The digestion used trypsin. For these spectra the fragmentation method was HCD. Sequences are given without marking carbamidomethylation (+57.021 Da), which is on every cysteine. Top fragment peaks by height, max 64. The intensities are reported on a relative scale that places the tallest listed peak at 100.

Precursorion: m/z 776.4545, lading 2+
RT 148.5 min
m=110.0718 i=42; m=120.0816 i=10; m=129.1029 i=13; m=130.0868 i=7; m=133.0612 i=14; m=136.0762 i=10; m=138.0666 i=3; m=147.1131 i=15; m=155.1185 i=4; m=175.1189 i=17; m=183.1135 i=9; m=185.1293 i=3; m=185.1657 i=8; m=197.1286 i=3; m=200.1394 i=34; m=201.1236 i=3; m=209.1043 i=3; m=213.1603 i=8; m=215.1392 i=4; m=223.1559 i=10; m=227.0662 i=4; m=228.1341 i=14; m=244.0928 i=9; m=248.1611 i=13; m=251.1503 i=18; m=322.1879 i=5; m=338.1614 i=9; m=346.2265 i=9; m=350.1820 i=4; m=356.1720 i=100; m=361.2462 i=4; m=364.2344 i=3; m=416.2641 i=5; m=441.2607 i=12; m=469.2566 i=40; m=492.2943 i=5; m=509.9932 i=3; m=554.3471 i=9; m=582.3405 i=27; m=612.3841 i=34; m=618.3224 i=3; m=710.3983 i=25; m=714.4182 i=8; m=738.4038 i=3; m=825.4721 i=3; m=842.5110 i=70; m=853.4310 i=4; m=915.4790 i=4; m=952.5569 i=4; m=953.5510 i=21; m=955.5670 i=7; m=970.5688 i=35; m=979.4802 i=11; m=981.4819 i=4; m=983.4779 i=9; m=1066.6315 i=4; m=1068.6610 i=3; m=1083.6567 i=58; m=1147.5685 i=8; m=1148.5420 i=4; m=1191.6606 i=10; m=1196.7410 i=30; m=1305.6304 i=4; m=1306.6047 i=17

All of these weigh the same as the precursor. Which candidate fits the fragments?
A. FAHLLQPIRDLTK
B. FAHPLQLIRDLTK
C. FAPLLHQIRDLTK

Select A (FAHLLQPIRDLTK). Per candidate, the matched b and y ions number 12 for A, 6 for B and 4 for C.

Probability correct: 0.99
What each peak is:
110.0718  imm. H
120.0816  imm. F
129.1029  y1-18
130.0868  y1-17
147.1131  y1
197.1286  internal LT-18
209.1043  internal AH
215.1392  internal LT
223.1559  internal HL-28
248.1611  y2
251.1503  internal HL
322.1879  internal AHL
338.1614  b3-18
356.1720  b3
361.2462  y3
364.2344  internal HLL
441.2607  a4
469.2566  b4
492.2943  internal HLLQ
554.3471  a5
582.3405  b5
710.3983  b6
842.5110  y7
952.5569  y8-18
953.5510  y8-17
970.5688  y8
1066.6315  y9-17
1083.6567  y9
1191.6606  b10
1196.7410  y10